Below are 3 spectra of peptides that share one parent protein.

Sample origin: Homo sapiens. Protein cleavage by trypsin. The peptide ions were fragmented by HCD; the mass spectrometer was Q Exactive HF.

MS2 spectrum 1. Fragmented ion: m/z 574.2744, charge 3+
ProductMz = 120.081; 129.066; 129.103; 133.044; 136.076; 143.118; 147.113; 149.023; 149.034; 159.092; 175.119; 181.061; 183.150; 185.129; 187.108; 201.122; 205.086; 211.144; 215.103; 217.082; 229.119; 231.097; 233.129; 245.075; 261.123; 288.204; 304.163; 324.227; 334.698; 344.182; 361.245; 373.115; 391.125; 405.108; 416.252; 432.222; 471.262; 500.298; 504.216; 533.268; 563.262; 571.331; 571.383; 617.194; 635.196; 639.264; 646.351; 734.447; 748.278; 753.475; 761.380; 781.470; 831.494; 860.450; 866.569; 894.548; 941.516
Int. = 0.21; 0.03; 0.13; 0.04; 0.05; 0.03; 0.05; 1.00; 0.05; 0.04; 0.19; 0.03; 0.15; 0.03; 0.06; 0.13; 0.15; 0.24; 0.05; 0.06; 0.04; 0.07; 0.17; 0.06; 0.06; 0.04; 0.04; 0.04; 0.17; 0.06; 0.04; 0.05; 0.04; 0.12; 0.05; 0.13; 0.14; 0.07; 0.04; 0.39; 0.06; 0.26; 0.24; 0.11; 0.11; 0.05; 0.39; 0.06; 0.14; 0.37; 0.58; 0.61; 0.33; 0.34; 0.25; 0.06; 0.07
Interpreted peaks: 175.119 is y1 +R, 304.163 is y2 +E, 432.222 is y3 +Q, 533.268 is y4 +T, 646.351 is y5 +L, 761.380 is y6 +D, 860.450 is y7 +V, 245.075 is b2 +DE, 405.108 is b3 +C[Carbamidomethyl], 635.196 is b5 +TE, 748.278 is b6 +L, 617.194 is b5-18, 217.082 is a2, 344.182 is int. TEL, 391.125 is int. EC[Carbamidomethyl]T, 504.216 is int. C[Carbamidomethyl]TEL, 133.044 is immonium C(cam)
Rank 1: DEC[Carbamidomethyl]TELIVDLTQER
Certainty: 99%

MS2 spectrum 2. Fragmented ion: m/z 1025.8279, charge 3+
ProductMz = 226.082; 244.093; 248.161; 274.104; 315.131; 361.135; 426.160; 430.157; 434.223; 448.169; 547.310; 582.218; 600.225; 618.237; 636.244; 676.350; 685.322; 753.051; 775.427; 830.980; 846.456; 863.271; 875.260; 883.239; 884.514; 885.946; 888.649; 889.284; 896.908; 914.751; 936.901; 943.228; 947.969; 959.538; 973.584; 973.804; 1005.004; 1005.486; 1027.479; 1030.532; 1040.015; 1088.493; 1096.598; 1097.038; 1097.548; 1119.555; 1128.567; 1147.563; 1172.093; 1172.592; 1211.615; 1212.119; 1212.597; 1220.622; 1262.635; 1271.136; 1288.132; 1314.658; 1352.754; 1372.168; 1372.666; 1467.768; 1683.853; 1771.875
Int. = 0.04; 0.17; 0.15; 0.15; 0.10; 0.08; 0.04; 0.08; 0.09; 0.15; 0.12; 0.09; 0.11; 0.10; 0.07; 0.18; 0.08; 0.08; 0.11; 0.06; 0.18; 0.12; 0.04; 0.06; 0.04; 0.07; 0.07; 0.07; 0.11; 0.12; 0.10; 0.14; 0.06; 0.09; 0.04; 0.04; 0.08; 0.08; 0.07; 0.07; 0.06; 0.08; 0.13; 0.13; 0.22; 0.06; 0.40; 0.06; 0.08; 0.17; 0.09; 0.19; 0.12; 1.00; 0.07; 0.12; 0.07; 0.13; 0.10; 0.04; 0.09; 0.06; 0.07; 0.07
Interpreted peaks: 248.161 is y2 +TK, 434.223 is y4 +AD, 547.310 is y5 +L, 676.350 is y6 +E, 775.427 is y7 +V, 846.456 is y8 +A, 959.538 is y9 +L, 1096.598 is y10 +H, 1352.754 is y12 +KQ, 1467.768 is y13 +D, 1683.853 is y15 +SE, 885.946 is y16^2+ +S, 1128.567 is y21^2+, 1172.093 is y22^2+ +S, 1220.622 is y23^2+ +P, 1271.136 is y24^2+ +T, 1314.658 is y25^2+ +S, 1372.168 is y26^2+ +D, 448.169 is b5, 636.244 is b7 +ST, 1119.555 is y21-18^2+, 1211.615 is y23-18^2+, 1262.635 is y24-17^2+, 244.093 is b3-18, 315.131 is b4-18, 430.157 is b5-18, 618.237 is b7-18, 274.104 is int. SAD, 361.135 is int. SSAD, 1172.592 is y22^2+ 13C, 1212.119 is y23-18^2+ 13C, 1372.666 is y26^2+ 13C
Rank 1: SSSADSTPSPTSSLSSEDKQHLAVELADTK
Certainty: 99%

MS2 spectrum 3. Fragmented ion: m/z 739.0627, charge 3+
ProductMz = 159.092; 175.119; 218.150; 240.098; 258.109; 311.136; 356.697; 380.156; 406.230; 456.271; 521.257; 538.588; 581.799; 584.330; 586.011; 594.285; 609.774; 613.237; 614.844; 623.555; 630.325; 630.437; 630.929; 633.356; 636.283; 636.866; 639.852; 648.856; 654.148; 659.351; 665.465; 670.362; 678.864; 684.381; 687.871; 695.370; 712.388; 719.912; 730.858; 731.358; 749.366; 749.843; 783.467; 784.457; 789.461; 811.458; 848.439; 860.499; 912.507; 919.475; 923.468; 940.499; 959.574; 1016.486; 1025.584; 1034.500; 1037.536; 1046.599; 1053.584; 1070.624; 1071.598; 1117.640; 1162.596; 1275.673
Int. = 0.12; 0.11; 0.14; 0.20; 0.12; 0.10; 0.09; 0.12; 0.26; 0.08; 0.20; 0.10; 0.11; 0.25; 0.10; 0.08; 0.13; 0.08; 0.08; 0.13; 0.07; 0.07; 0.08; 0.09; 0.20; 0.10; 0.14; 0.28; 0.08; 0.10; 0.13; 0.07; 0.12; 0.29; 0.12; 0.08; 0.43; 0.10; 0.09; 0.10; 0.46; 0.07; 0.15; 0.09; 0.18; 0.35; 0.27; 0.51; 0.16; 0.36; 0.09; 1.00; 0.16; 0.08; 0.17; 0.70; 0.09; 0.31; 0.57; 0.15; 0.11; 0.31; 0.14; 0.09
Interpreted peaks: 218.150 is y2 +AK, 406.230 is y4 +ST, 521.257 is y5 +D, 636.283 is y6 +D, 749.366 is y7 +L, 848.439 is y8 +V, 919.475 is y9 +A, 1034.500 is y10 +D, 1162.596 is y11 +K, 581.799 is y11^2+, 1275.673 is y12 +L, 456.271 is b3 +RLW, 584.330 is b4 +Q, 712.388 is b5 +Q, 356.697 is b5^2+, 811.458 is b6 +V, 940.499 is b7 +E, 1053.584 is b8 +L, 648.856 is b10^2+ +KD, 684.381 is b11^2+ +A, 731.358 is y7-18, 1016.486 is y10-18, 923.468 is b7-17, 639.852 is b10-18^2+, 783.467 is a6, 912.507 is a7, 1025.584 is a8, 159.092 is immonium W
Rank 1: RLWQQVELKDAVLDDSTAK
Certainty: 99%

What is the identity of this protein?
Protein Daple (CCDC88C, Q9P219).